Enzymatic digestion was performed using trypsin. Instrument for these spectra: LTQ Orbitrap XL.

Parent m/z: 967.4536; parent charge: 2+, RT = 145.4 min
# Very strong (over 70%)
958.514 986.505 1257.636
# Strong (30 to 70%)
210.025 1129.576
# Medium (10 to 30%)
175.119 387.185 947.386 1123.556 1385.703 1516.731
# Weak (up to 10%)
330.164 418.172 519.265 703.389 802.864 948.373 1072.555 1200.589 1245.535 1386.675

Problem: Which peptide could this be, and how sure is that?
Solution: GATGMMQGAGNPSAAINMVR 0.90

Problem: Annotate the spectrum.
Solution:
ion	m/z
y1	175.119
b5	418.172
y4	519.265
y6	703.389
y9	958.514
y10	1072.555
y11	1129.576
y13	1257.636
y14	1385.703
y15	1516.731

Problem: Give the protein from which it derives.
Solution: Outer membrane ferripyoverdine receptor FpvA, TonB-dependent (fpvA, Q88F81), residues 241 to 260.

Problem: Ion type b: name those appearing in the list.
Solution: b5.

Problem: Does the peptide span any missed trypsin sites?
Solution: Missed sites: 0.